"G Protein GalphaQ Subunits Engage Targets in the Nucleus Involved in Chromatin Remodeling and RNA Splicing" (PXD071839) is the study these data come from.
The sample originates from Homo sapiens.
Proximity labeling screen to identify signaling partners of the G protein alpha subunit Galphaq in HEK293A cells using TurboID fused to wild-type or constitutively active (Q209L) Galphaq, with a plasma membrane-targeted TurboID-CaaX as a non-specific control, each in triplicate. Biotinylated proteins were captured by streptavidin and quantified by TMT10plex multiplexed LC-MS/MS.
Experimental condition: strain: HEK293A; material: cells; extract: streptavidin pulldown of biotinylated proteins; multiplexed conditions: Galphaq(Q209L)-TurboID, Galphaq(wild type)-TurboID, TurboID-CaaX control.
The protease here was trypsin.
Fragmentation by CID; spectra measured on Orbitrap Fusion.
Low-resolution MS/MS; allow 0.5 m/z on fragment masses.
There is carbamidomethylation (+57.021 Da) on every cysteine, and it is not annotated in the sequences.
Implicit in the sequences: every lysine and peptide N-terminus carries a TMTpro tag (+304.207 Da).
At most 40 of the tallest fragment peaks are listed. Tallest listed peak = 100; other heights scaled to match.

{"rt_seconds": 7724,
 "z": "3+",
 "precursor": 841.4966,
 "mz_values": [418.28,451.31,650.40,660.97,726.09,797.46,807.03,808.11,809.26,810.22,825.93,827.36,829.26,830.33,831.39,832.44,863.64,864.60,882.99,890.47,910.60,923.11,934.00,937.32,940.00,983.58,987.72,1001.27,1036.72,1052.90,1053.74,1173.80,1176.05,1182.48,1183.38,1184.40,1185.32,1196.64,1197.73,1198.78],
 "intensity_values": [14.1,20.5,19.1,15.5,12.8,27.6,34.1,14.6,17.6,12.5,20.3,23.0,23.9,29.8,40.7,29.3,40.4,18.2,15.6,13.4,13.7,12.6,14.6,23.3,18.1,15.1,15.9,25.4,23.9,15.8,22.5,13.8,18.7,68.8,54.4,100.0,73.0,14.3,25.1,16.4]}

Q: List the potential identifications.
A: LGLQDGKEYLFQAK (0.99)

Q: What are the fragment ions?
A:
  418.28 b1
  451.31 y1
  650.40 y3
  660.97 b7^2+
  797.46 y4
  807.03 b9^2+
  831.39 b5
  863.64 b10^2+
  910.60 y5
  937.32 b11^2+
  1001.27 b12^2+
  1036.72 b13^2+

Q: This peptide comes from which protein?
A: Spectrin beta chain, non-erythrocytic 2 (SPTBN2, O15020), residues 2298 to 2311.